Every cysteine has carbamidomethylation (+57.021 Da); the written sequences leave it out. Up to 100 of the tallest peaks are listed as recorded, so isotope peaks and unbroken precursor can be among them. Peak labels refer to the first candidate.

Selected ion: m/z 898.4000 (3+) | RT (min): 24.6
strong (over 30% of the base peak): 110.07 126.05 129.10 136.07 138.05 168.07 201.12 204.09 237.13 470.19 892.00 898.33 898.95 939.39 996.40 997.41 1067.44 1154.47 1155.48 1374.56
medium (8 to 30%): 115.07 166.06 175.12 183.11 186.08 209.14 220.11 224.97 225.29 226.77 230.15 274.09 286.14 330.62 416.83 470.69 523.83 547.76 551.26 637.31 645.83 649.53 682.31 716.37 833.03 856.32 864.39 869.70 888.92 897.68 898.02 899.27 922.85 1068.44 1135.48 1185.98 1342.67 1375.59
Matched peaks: 175.12: y1 +R, 551.26: y5, 682.31: y6 +M, 939.39: y8 +PC, 470.19: y8++, 996.40: y9 +G, 1067.44: y10 +A, 1154.47: y11 +S, 1374.56: y13 +GY, 201.12: a2, 136.07: Imm-Y, 470.69: y8++ 13C, 997.41: y9 13C, 1068.44: y10 13C, 1155.48: y11 13C
Sequence: EVTKKEDSCQLGYSAGPCMGMTSR via the M+1 peak 0.90
PTMs: only the fixed ones; Molecular formula: C108H178N32O40S4; Explained intensity: 39%; Source protein: Protein AMBP (AMBP, P02760); Order not shown by the fragments: E1-L11, G12-Y13, P17-C18, G20-S23

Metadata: Sampled organism(s): Homo sapiens. Sample details: material: urine; clinical group: healthy; extract: protein fraction (ultrafiltration retentate, digested); fraction: fraction 7-9; method: LC-MS/MS, Q Exactive. Tandem mass spectra were obtained by HCD.